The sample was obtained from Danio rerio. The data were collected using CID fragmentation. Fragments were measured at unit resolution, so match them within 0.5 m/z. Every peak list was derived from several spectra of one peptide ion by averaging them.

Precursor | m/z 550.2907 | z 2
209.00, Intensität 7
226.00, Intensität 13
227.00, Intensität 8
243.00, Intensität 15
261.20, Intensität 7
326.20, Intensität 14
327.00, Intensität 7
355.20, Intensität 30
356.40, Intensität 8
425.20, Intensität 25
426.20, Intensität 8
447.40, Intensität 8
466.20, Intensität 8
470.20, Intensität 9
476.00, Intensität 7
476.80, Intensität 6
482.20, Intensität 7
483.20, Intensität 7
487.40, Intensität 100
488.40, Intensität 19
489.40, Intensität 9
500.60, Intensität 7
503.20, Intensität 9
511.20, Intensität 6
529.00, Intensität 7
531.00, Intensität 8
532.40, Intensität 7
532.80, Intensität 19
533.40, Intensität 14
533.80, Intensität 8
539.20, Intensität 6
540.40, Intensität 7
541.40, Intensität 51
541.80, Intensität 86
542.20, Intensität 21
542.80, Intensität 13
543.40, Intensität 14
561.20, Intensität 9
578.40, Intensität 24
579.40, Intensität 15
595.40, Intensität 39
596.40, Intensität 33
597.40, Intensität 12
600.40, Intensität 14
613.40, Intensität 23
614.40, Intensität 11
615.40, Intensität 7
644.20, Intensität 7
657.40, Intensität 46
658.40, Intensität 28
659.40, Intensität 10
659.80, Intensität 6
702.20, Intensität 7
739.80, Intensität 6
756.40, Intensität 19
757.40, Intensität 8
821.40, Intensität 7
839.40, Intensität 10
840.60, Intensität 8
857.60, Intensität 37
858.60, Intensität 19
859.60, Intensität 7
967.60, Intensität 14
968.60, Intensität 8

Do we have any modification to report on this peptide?
Modifications to report: none.

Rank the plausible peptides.
NQTVGLPEKN, 99%

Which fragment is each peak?
y2 = 261.20, y4 = 487.40, y5 = 600.40, y6 = 657.40, y7 = 756.40, y8 = 857.60, b6 = 613.40, b8 = 839.40, b9 = 967.60, y4-NH3 = 470.20, b3-H2O = 326.20, b4-H2O = 425.20, b5-H2O = 482.20, b6-H2O = 595.40, b8-H2O = 821.40, precursor-H2O++ = 541.40, y4 M+1 = 488.40, b6 M+1 = 614.40, y7 M+1 = 757.40, y8 M+1 = 858.60

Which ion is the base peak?
m/z 487.40 is identified as y4, representing the last 4 residues (PEKN), charge 1+.

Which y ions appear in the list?
y2, y4, y5, y6, y7 and y8.

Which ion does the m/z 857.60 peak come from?
m/z 857.60 = y8; the last 8 residues (TVGLPEKN), charge 1+.